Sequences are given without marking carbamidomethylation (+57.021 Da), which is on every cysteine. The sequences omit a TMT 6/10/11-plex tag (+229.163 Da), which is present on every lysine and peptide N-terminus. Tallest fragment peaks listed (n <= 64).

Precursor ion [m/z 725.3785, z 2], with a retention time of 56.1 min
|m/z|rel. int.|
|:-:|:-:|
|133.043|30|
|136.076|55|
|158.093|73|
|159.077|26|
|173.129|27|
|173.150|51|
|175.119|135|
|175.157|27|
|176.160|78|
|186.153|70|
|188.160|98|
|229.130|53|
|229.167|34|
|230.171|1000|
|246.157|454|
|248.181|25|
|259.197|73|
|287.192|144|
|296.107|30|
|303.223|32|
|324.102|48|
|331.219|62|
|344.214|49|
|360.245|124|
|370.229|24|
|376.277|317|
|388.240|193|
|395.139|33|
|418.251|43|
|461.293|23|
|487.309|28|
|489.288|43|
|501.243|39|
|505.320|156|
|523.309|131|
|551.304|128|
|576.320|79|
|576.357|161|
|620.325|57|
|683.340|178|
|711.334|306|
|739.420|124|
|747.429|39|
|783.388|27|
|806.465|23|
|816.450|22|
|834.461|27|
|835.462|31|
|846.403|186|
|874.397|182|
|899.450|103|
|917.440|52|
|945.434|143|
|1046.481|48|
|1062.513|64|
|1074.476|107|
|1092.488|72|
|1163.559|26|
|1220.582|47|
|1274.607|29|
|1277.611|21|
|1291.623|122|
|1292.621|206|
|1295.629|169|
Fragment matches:
m/z 376.277: y1 +K
m/z 505.320: y2 +E
m/z 576.357: y3 +A
m/z 739.420: y4 +Y
m/z 899.450: y5 +C
m/z 1062.513: y6 +Y
m/z 1163.559: y7 +T
m/z 287.192: b1 +G
m/z 388.240: b2 +T
m/z 551.304: b3 +Y
m/z 711.334: b4 +C
m/z 874.397: b5 +Y
m/z 945.434: b6 +A
m/z 1074.476: b7 +E
m/z 487.309: y2-18
m/z 370.229: b2-18
m/z 259.197: a1
m/z 360.245: a2
m/z 523.309: a3
m/z 683.340: a4
m/z 846.403: a5
m/z 917.440: a6
m/z 1046.481: a7
m/z 395.139: int CYA
m/z 133.043: imm. C(cam)
m/z 136.076: imm. Y
m/z 230.171: cleaved tag
Best hit: GTYCYAEK
How sure: very strong, 99%
Other possibilities: n/a
Precursor error: +3.4 ppm | Bond coverage: 7 of 7 | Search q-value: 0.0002 | Neutral mass: 1448.742 Da | Termini: one end was not made by the enzyme | Residues the ladder does not order: none

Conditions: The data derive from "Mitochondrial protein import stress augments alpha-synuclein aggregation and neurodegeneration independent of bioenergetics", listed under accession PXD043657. Origin (species): Mus musculus. Sample conditions: material: spinal cord, Triton X-100 insoluble fraction; extract: 0.5% Triton X-100 insoluble fraction. The enzyme used for digestion was trypsin. Note that the instrument was Orbitrap Fusion Lumos.